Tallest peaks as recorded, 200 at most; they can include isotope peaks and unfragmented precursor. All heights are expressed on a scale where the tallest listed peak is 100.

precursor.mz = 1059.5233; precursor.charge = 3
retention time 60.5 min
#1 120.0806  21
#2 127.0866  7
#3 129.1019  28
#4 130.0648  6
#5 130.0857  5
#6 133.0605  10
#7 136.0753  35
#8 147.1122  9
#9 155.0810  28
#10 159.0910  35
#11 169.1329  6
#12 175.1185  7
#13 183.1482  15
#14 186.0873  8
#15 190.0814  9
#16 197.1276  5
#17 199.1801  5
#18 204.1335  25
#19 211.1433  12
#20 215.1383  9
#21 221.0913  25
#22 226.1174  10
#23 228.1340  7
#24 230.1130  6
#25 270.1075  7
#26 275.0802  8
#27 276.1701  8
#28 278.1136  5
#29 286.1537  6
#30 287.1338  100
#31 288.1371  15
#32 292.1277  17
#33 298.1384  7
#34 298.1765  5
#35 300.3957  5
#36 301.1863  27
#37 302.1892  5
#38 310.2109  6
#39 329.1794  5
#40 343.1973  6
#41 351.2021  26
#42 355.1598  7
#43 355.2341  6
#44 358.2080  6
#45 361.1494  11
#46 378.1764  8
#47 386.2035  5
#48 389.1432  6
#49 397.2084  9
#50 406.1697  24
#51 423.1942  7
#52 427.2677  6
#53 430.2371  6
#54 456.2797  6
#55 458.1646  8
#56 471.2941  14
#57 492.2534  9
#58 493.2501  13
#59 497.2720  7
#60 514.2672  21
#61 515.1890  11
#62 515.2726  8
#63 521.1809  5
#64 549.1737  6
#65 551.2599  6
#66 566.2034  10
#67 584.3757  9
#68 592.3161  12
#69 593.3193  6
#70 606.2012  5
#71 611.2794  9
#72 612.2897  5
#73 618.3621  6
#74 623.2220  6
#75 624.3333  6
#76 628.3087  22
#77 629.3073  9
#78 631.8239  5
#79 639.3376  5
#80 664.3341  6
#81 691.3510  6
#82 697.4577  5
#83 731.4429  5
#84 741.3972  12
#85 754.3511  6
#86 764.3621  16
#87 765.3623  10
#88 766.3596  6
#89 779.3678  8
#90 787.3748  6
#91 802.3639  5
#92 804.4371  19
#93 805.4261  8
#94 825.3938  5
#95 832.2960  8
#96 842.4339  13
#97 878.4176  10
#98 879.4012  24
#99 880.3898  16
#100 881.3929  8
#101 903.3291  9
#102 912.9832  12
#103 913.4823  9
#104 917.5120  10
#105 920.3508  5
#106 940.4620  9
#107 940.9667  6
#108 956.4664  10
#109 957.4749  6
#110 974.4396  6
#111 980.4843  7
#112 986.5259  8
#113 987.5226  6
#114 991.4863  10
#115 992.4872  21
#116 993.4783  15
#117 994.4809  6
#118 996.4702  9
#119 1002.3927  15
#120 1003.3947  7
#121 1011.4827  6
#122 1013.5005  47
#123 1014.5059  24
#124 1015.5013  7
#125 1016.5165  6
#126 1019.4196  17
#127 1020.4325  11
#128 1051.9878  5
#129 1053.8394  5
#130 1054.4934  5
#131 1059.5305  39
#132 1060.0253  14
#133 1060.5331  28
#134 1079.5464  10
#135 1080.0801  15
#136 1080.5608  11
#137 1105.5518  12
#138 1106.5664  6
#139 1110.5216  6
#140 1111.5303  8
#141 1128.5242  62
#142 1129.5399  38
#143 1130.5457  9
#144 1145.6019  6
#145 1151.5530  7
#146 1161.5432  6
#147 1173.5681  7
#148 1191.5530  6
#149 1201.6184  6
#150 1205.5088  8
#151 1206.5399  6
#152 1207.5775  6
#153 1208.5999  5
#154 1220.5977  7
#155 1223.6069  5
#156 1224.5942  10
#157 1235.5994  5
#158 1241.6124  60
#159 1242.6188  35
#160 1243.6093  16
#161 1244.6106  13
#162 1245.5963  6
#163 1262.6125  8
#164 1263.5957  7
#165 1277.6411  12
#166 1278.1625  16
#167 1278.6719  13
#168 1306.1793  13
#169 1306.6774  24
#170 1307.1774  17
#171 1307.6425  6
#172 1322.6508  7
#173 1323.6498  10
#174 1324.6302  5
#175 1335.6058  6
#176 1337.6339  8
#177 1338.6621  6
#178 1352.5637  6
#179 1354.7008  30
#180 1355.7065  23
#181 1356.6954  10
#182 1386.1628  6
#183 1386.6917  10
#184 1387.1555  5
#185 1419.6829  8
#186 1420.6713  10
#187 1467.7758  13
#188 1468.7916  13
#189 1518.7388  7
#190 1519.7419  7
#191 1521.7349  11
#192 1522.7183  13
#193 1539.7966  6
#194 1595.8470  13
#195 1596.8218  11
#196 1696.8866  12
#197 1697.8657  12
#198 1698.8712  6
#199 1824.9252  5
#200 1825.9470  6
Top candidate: YGANC[Carbamidomethyl]GPEAVWFKTGALLLDGNTLNYFGK
Match confidence: 99%
Next best: none
PTMs: carbamidomethylation on C5; Cleavages seen: 24 of 28; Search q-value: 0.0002; Order taken from the database: Y1-G2, P7-A9, G15-A16
Matched peaks:
| m/z | ion |
|---|---|
| 1128.5242 | y10 |
| 1241.6124 | y11 |
| 1013.5005 | y9 |
| 136.0753 | Imm-Y |
| 1242.6188 | y11 isotope |
| 159.0910 | Imm-W |
| 1354.7008 | y12 |
| 129.1019 | y1-H2O |
| 155.0810 | internal GP |
| 351.2021 | y3 |
| 204.1335 | y2 |
| 221.0913 | b2 |
| 406.1697 | b4 |
| 1014.5059 | y9 isotope |
| 1306.6774 | y24²⁺ isotope |
| 1355.7065 | y12 isotope |
| 628.3087 | y5 |
| 120.0806 | Imm-F |
| 514.2672 | y4 |
| 1019.4196 | b10 |
| 1307.1774 | y24²⁺ 2nd isotope |
| 292.1277 | b3 |
| 1002.3927 | b10-NH3 |
| 1306.1793 | y24²⁺ |
| 1467.7758 | y13 |
| 1468.7916 | y13 isotope |
| 1595.8470 | y15 |
| 842.4339 | y7 |
| 1696.8866 | y16 |
| 912.9832 | y17²⁺ |
| 741.3972 | y6 |
| 1224.5942 | y11-NH3 |
| 1323.6498 | b25-NH3²⁺ |
| 566.2034 | b5 |
| 956.4664 | y8 |
| 147.1122 | y1 |
| 397.2084 | internal PEAV |
| 996.4702 | y9-NH3 |
| 629.3073 | y5 isotope |
| 903.3291 | b9-NH3 |
| 913.4823 | y17²⁺ isotope |
| 611.2794 | y5-NH3 |
| 215.1383 | internal TL |
| 378.1764 | a4 |
| 276.1701 | internal FK |
| 515.2726 | y4 isotope |
| 832.2960 | b8-NH3 |
| 275.0802 | internal NC[Carbamidomethyl] |
| 1205.5088 | b11 |
| 986.5259 | y18²⁺ |
| 186.0873 | internal AN |
| 298.1384 | internal PEA |
| 1015.5013 | y9 2nd isotope |
| 1003.3947 | b10-NH3 isotope |
| 127.0866 | internal GP-CO |
| 228.1340 | internal LN |
| 355.1598 | internal GPEA |
| 1352.5637 | b12 |
| 358.2080 | internal KTGA |
| 549.1737 | b5-NH3 |
| 343.1973 | internal TGAL |
| 1110.5216 | y10-H2O |
| 623.2220 | b6 |
| 355.2341 | internal GALL |
| 389.1432 | b4-NH3 |
| 286.1537 | internal VW |
| 230.1130 | internal TGA |
| 957.4749 | y8 isotope |
| 130.0857 | y1-NH3 |
| 606.2012 | b6-NH3 |
| 920.3508 | b9 |
| 278.1136 | internal NY |
| 197.1276 | internal TL-H2O |
| 329.1794 | internal NTL |
| 1223.6069 | y11-H2O |
| 1053.8394 | prec-NH3³⁺ |
| 386.2035 | internal GNTL |

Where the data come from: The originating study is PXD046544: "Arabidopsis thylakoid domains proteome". In terms of species, the sample is from Arabidopsis thaliana. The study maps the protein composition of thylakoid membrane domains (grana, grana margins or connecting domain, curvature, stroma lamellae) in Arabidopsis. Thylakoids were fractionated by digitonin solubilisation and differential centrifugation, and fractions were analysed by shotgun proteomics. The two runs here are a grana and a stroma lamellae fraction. Conditions of this sample: strain: Col-0; genotype: wild type; material: thylakoid stroma lamellae fraction. Protease used: trypsin. Fragment spectra were generated by HCD and measured on Q Exactive.